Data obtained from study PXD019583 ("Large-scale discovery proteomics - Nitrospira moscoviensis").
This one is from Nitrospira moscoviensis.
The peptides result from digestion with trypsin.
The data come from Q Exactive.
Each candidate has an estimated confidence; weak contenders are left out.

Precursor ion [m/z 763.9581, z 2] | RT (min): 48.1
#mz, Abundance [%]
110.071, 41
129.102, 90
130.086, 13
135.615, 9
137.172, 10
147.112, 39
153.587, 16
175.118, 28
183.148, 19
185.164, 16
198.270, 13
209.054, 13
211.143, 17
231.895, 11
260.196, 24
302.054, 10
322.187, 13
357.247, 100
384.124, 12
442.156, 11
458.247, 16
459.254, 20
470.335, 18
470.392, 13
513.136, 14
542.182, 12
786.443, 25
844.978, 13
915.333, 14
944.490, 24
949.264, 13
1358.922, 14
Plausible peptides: {"GATKTESGIVIIPLK": "90%"}
Modified residues: none; Chemical formula: C69H123N17O21; Theoretical neutral mass: 1525.9079 Da; Precursor mass error: -4.1 ppm; Share of listed intensity explained: 47%; Precursor neutral mass: 1525.902 Da
Peak annotations: {"y(1)": 147.112, "y(2)": 260.196, "y(3)": 357.247, "y(4)": 470.335, "b(5)": 459.254, "b(10)": 944.490, "y(1)-H2O": 129.102, "y(1)-NH3": 130.086}